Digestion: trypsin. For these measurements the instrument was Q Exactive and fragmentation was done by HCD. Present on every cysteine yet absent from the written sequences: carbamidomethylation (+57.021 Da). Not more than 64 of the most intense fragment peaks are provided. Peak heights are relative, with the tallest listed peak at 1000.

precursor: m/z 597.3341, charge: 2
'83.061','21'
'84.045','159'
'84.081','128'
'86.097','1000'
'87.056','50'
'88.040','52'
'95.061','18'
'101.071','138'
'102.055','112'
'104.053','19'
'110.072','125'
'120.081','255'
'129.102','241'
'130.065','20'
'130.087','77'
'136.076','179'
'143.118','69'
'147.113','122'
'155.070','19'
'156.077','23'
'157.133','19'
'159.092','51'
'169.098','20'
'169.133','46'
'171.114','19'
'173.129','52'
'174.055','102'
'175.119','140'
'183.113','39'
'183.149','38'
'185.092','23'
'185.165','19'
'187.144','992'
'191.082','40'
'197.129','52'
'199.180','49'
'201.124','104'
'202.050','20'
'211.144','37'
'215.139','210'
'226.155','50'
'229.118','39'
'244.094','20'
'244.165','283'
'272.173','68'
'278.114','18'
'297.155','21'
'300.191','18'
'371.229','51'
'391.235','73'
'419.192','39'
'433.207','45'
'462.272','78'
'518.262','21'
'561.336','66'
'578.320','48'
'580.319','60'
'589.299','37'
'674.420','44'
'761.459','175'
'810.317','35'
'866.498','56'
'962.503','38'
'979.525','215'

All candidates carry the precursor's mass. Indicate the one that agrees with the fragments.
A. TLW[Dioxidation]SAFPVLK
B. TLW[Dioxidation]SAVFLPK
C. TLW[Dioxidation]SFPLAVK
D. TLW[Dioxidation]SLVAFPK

D. Number of matched b and y ions: 6 for A, 7 for B, 6 for C and 10 for D.

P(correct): 90%
Assignments:
y1	147.113
y2	244.165
y3	391.235
y4	462.272
y5	561.336
y6	674.420
y7	761.459
y8	979.525
b2	215.139
b3	433.207
y1-18	129.102
y1-17	130.087
y2-18	226.155
y8-17	962.503
b2-18	197.129
a2	187.144
int VA-28	143.118
int VA	171.114
int SL-28	173.129
int SL-18	183.113
int SL	201.124
int SLV	300.191
int SLVA	371.229
int LW[Dioxidation]S	419.192
int W[Dioxidation]SLV	518.262
immonium K-17	84.081
immonium L/I	86.097
immonium F	120.081
immonium W	159.092